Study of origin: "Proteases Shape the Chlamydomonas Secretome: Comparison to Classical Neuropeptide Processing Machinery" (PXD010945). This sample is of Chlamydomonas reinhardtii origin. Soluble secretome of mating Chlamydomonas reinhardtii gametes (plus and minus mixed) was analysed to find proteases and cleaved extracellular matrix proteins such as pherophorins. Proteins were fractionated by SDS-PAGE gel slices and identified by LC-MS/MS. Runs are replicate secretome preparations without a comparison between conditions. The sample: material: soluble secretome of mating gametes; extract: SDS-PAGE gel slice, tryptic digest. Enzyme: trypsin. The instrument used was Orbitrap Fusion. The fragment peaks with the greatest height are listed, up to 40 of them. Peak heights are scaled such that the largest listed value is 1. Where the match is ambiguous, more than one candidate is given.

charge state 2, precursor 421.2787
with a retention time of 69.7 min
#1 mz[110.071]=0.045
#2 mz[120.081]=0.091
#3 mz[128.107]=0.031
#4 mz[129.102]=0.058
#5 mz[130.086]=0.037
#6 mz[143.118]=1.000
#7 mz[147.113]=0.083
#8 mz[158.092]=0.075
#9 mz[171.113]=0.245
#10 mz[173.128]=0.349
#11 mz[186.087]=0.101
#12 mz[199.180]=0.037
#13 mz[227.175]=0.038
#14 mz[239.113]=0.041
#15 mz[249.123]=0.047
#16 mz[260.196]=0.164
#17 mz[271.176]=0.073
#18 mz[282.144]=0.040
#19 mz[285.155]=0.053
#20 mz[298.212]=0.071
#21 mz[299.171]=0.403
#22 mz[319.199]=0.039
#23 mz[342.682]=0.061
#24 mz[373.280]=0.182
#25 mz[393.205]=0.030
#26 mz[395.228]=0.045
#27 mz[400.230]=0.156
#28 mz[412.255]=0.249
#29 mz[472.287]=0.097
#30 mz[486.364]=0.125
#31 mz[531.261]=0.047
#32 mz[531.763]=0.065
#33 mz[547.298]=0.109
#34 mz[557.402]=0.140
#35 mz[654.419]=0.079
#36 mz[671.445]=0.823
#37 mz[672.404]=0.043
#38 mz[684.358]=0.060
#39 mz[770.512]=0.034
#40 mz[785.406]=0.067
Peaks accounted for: y1-H2O at 129.102, y1-NH3 at 130.086, a2 at 143.118, y1 at 147.113, int NA-CO at 158.092, b2 at 171.113, int NA at 186.087, int LL-CO at 199.180, int LL at 227.175, y2 at 260.196, b3 at 285.155, int ALL at 298.212, int NAL at 299.171, y3 at 373.280, int NALL at 412.255, y4 at 486.364, y5 at 557.402, y6-NH3 at 654.419, y6 at 671.445, y7 at 770.512
Likeliest peptide: AVNALLLK, 99%
Modifications: none | Calculated mass: 840.5433 Da | Error: -0.5 ppm | Share of listed intensity explained: 72% | Bonds covered: 7 of 7 | Neutral mass: 840.543 Da | Order not fixed by the main ion series: none